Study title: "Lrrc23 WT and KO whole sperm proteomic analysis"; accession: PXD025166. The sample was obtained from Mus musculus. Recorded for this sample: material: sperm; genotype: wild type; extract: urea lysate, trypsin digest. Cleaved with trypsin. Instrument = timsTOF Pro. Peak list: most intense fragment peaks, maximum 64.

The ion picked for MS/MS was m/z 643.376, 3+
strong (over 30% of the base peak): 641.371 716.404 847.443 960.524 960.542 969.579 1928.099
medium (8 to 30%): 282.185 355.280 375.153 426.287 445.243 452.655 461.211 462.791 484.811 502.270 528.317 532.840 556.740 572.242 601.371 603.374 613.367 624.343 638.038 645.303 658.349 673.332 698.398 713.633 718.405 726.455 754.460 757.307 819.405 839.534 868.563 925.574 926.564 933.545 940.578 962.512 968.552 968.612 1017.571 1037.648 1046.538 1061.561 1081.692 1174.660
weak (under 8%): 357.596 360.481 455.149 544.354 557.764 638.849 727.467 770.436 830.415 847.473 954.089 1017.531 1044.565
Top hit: (cam)-RIVSQLLTLMDGLKQR 70%
Peaks accounted for: b3 (426.287), y4 (544.354), y5 (601.371), b5-NH3 (624.343), b5 (641.371), y6-H2O (698.398), y6 (716.404), b6 (754.460), y7-NH3 (830.415), y7 (847.443), y8 (960.524), y9-NH3 (1044.565), y9 (1061.561), b9 (1081.692), y10 (1174.660), prec (1928.099)